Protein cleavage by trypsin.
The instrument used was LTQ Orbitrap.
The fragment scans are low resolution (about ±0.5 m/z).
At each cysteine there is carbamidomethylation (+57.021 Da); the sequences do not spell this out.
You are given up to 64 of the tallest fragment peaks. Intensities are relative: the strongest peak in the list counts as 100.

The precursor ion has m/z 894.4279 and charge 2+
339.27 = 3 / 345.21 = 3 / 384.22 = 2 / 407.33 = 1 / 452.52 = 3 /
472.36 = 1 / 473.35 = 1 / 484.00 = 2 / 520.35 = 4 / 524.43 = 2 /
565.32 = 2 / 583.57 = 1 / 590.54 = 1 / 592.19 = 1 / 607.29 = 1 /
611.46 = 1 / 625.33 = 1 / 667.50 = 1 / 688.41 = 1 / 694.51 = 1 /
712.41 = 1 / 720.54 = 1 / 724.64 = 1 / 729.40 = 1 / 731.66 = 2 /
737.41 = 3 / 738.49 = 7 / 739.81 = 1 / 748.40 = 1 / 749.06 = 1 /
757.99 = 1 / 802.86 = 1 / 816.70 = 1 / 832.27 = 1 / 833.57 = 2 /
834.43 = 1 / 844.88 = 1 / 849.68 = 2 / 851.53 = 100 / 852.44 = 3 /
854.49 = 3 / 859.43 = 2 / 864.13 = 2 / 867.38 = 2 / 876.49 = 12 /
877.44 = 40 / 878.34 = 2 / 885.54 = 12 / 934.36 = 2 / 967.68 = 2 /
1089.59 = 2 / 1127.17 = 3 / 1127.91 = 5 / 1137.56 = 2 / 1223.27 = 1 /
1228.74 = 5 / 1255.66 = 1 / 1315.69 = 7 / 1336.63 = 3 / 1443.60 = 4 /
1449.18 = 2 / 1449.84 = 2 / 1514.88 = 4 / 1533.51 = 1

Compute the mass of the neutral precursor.
1786.841 Da = 2 × (m/z − 1.00728).

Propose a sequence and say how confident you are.
#1 CLAQSTCLCELLTGR(+6) (high, 99%)

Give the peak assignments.
- 339.27: y(3)
- 452.52: y(4)
- 854.49: y(7)
- 967.68: y(8)
- 1228.74: y(10)
- 1315.69: y(11)
- 1443.60: y(12)
- 1514.88: y(13)
- 345.21: b(3)
- 934.36: b(8)
- 1336.63: b(11)
- 1449.84: b(12)
- 885.54: precursor-H2O++

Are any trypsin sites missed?
The peptide contains none.

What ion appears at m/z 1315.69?
Peak at m/z 1315.69, assigned y(11): the last 11 residues (STCLCELLTGR), charge 1+.

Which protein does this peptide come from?
FHF complex subunit HOOK interacting protein 2A (Fhip2a, Q8CDM8), residues 298 to 312.